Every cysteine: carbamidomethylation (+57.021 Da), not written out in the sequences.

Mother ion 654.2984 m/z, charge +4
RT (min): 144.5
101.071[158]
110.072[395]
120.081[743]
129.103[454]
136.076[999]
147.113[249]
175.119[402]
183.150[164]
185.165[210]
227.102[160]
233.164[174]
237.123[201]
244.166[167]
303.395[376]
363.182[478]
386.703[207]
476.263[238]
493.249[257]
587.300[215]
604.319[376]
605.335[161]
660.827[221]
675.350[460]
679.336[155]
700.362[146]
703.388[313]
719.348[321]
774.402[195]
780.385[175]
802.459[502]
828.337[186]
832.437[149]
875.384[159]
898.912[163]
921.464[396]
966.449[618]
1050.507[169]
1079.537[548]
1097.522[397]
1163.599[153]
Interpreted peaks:
y1 175.119
y3 363.182
y4 476.263
y5 604.319
y6 719.348
y7 832.437
y15++ 898.912
b8 875.384
y5-NH3 587.300
a2 237.123
immonium Q 101.071
immonium H 110.072
immonium Y 136.076
What it could be: {"YTEHSTVGLAQQWDQLDQLGMR with a calcium ion in place of two protons (+37.947 Da) (unlocalised)": "about even, 40%"}

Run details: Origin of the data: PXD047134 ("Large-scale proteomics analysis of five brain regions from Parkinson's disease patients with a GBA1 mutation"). The sample originates from Homo sapiens. Experimental condition: material: brain tissue; clinical group: idiopathic Parkinson's disease. The peptides come from proteins digested with trypsin. Fragmentation by HCD; spectra measured on Q Exactive HF.